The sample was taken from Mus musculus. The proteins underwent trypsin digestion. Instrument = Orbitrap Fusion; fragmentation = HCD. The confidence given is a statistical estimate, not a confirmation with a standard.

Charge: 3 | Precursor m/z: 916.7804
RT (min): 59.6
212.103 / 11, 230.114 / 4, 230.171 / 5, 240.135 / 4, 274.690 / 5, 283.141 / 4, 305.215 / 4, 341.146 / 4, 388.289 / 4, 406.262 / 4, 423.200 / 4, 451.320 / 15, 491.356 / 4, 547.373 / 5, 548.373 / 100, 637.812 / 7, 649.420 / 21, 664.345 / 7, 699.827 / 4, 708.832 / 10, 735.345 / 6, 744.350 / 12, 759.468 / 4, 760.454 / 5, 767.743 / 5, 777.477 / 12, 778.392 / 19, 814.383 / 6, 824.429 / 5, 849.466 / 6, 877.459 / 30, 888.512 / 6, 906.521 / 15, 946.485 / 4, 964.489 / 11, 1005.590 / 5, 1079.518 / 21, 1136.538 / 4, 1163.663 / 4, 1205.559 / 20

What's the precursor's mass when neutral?
From (m/z − 1.00728) × 3 we get 2747.319 Da.

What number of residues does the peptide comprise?
It has 20 residues.

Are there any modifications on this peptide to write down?
Yes - a TMTpro tag on the N-terminus, phosphorylation on S9 and a TMTpro tag on K20.

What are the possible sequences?
(tmtpro)-TEENVSDGS(ph)PNAGTVEQTPK(tmtpro)
P(correct): 99%
Competing matches: none close

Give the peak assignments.
internal PN: 212.103
internal QT: 230.114
y(2)²⁺: 274.690
internal PNA: 283.141
tag ion: 305.215
b(1): 406.262
y(1): 451.320
y(2): 548.373
y(3): 649.420
b(3): 664.345
y(4)-H2O: 759.468
y(4)-NH3: 760.454
y(4): 777.477
b(4): 778.392
a(5): 849.466
b(5): 877.459
y(5)-H2O: 888.512
y(5): 906.521
b(6)-H2O: 946.485
b(6): 964.489
y(6): 1005.590
b(7): 1079.518
b(8): 1136.538
y(8): 1163.663
b(9)-H3PO4: 1205.559

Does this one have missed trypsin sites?
None present.

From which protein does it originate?
Cyclin-dependent kinase inhibitor 1B (Cdkn1b, P46414), residues 170 to 189.

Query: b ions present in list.
b1, b3, b4, b5, b6, b7 and b8.

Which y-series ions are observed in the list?
y1, y2, y3, y4, y5, y6 and y8.